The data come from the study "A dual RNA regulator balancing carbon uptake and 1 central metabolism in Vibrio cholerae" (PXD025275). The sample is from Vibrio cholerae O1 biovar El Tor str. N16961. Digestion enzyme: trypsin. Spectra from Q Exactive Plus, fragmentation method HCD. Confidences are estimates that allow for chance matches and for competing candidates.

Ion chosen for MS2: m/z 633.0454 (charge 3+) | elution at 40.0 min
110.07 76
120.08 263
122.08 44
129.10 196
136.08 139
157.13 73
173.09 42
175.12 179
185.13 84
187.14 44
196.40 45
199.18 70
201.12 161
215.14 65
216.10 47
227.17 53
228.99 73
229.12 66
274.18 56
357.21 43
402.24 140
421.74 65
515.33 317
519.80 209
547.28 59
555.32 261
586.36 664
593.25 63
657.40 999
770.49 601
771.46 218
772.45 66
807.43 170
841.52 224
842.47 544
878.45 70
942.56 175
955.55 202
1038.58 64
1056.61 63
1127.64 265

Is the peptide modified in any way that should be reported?
Nope.

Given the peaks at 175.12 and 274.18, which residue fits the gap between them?
Subtraction gives 99.06, which matches the residue mass of valine (V) (99.07).

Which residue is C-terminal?
Arginine, symbol R.

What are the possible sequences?
  VLRTETAALTAIAALQVR (99%)

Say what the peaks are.
  175.12 y1
  274.18 y2
  402.24 y3
  515.33 y4
  586.36 y5
  657.40 y6
  770.49 y7
  841.52 y8
  942.56 y9
  842.47 b8
  421.74 b8^2
  955.55 b9
  1056.61 b10
  1127.64 b11
  1038.58 b10-18
  519.80 b10-18^2
  555.32 b11-18^2
  157.13 int. AL-28
  173.09 int. TA
  185.13 int. AL
  187.14 int. LT-28
  215.14 int. LT
  357.21 int. TAAL